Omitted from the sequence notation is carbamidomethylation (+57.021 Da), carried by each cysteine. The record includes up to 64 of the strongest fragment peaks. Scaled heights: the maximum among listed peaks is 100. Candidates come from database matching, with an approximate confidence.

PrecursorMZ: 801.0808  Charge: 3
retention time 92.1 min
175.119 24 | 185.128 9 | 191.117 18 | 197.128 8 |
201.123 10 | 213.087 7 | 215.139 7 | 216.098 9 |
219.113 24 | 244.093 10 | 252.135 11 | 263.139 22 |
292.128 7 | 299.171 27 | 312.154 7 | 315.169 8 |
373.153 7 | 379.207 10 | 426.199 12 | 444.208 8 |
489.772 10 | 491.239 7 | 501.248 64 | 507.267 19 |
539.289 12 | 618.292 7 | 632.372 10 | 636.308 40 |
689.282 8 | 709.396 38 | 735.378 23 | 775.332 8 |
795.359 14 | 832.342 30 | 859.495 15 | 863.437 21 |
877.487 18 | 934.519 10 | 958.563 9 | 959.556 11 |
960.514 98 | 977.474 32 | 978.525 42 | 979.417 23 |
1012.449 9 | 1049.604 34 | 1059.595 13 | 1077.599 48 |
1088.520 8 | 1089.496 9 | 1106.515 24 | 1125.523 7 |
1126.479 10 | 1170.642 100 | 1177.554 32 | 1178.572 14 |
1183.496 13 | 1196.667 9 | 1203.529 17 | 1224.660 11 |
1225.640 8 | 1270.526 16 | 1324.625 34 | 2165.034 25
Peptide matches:
1) N[Deamidated]GAVRPLPATVFAENQVEQGFR (0.98)
Modified residues: deamidation on N1; Monoisotopic mass: 2400.2186 Da; Precursor mass error: +0.8 ppm; Share of listed intensity explained: 54%; Bond coverage: 14 of 21; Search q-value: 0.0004; Protein: Uncharacterized protein (g.38094, A0A1B6GY38); Order not fixed by the main ion series: N1-A3, V4-L7, P8-A9, G20-F21
Assigned peaks: [(175.119, "y_1"), (191.117, "int FA-CO"), (201.123, "int TV"), (216.098, "a_3"), (219.113, "int FA"), (244.093, "b_3"), (379.207, "y_3"), (489.772, "b_10 2+"), (507.267, "y_4"), (618.292, "y_5-H2O"), (636.308, "y_5"), (709.396, "b_7"), (735.378, "y_6"), (863.437, "y_7"), (877.487, "b_9"), (960.514, "b_10-H2O"), (977.474, "y_8"), (978.525, "b_10"), (1049.604, "a_11"), (1059.595, "b_11-H2O"), (1077.599, "b_11"), (1088.520, "y_9-H2O"), (1089.496, "y_9-NH3"), (1106.515, "y_9"), (1177.554, "y_10"), (1196.667, "a_12"), (1224.660, "b_12"), (1324.625, "y_11")]

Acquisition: Conditions of this sample: organism: Cuerna striata; material: spermatostyles (pooled from several males); extract: SDS-PAGE gel slice, in-gel tryptic digest; fraction: gel slice 2. The protease used was trypsin. Instrument = Orbitrap Fusion Lumos.